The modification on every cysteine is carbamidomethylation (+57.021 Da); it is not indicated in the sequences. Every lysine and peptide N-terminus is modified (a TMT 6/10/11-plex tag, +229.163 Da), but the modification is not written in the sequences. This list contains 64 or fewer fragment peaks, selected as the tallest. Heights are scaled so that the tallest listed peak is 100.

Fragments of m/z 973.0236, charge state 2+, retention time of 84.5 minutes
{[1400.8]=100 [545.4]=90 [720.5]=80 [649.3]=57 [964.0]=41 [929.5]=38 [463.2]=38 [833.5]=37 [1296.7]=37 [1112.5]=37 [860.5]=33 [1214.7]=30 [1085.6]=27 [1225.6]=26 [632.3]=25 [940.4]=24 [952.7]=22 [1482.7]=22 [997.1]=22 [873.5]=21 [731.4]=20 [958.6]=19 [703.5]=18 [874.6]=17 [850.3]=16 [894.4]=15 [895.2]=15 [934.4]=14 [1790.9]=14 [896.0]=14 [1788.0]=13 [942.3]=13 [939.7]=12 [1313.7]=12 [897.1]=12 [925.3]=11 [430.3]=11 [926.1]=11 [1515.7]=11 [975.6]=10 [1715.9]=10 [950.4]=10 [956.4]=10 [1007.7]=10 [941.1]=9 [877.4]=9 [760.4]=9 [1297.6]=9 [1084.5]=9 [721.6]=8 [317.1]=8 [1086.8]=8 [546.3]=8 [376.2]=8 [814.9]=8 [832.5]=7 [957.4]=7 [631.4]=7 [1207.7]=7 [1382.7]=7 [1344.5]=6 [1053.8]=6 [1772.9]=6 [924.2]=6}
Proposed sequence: SIDSVEDHLAWSK (99%)
PTMs: only the fixed ones
Chemical formula: C81[13C]8H139N19[15N]2O27
Mass error: -1.6 ppm
Share of listed intensity explained: 67%
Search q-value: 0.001
Protein match: Peroxiredoxin-6 (PRDX6, P30041)
Location: 72-84
Species: Homo sapiens
Observed mass: 1944.033 Da
Order not shown by the fragments: none
Peak assignments: 317.1 [b1], 376.2 [y1], 430.3 [b2], 463.2 [y2], 545.4 [b3], 546.3 [b3 M+1], 631.4 [y3-18], 632.3 [b4], 649.3 [y3], 703.5 [a5 or y4-17], 720.5 [y4], 721.6 [y4 M+1], 731.4 [b5], 814.9 [y12(2+)], 832.5 [a6], 833.5 [y5], 860.5 [b6], 964.0 [p-18(2+)], 975.6 [b7], 1084.5 [a8], 1085.6 [y7], 1086.8 [y7 M+1], 1112.5 [b8], 1207.7 [b9-18], 1214.7 [y8], 1225.6 [b9], 1296.7 [b10], 1297.6 [b10 M+1], 1313.7 [y9], 1382.7 [y10-18], 1400.8 [y10], 1482.7 [b11], 1515.7 [y11]

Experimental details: The sample was obtained from Homo sapiens. The sample: fraction: 2. Peptides were produced with trypsin as the protease. Fragmentation: CID; instrument: Orbitrap Fusion Lumos. MS2 resolution: low (0.5 m/z tolerance).